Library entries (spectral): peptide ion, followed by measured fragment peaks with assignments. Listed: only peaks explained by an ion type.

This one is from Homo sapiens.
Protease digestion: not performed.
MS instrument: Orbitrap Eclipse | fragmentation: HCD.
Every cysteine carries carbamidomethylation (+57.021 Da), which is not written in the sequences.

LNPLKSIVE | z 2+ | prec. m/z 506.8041
130.047		57 [y(1)-H2O]
148.058		277 [y(1)]
183.147		94 [int PL-CO]
200.137		134 [a(2)]
211.105		266 [b(2)-NH3]
211.145		58 [int PL]
228.132		502 [b(2)]
247.126		106 [y(2)]
339.235		138 [int PLK]
393.240		660 [y(7)++]
426.269		113 [int PLKS]
450.266		59 [y(8)++]
539.353		153 [int PLKSI]
575.336		103 [y(5)]
638.420		290 [int PLKSIV]
688.421		77 [y(6)]
748.454		36 [b(7)-H2O]
749.454		84 [b(7)-NH3]
766.481		40 [b(7)]
767.464		41 [y(7)-H2O]
785.472		999 [y(7)]
Certainty: very strong, 99%

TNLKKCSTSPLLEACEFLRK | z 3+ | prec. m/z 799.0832
129.101		360 [y(1)-H2O]
183.148		305 [int PL-CO]
211.143		205 [int PL]
216.097		881 [b(2)]
242.185		103 [int LK]
303.215		99 [y(2)]
329.180		177 [b(3)]
416.292		110 [y(3)]
437.148		110 [int CEF]
563.366		284 [y(4)]
688.373		216 [y(11)++]
793.422		127 [prec-NH3+++]
852.436		557 [y(6)]
906.448		253 [y(7)-NH3]
923.475		824 [y(7)]
970.003		206 [y(16)++]
1020.504		155 [b(9)]
1052.516		999 [y(8)]
1165.596		735 [y(9)]
1230.652		114 [b(11)]
1278.677		212 [y(10)]
1375.732		325 [y(11)]
Certainty: very strong, 99%

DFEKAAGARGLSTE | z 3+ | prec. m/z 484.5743
120.079		194 [F immonium]
130.048		476 [y(1)-H2O]
148.059		940 [y(1)]
231.097		87 [y(2)-H2O]
235.106		999 [a(2)]
249.108		234 [y(2)]
263.102		365 [b(2)]
392.146		139 [b(3)]
502.248		125 [b(10)++]
558.795		240 [b(11)++]
586.307		88 [y(12)-H2O++]
591.280		129 [b(5)]
593.306		318 [b(12)-H2O++]
595.322		156 [y(12)++]
602.314		312 [b(12)++]
643.830		297 [b(13)-H2O++]
652.833		279 [b(13)++]
Certainty: very strong, 99%

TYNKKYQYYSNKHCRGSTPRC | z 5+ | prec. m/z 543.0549
136.075		730 [Y immonium]
237.123		999 [a(2)]
377.503		204 [y(9)+++]
432.204		115 [y(3)]
497.220		300 [y(8)++]
539.457		152 [prec-H2O^5]
539.656		299 [prec-NH3^5]
539.856		359 [prec-NH3^5 M+1]
540.058		307 [prec-NH3^5 M+2]
540.256		145 [prec-NH3^5 M+3]
565.752		631 [y(9)++]
595.935		143 [y(14)+++]
629.802		135 [y(10)++]
686.821		128 [y(11)++]
730.334		406 [y(12)++]
735.676		156 [y(17)+++]
811.863		206 [y(13)++]
893.389		164 [y(14)++]
Certainty: very strong, 99%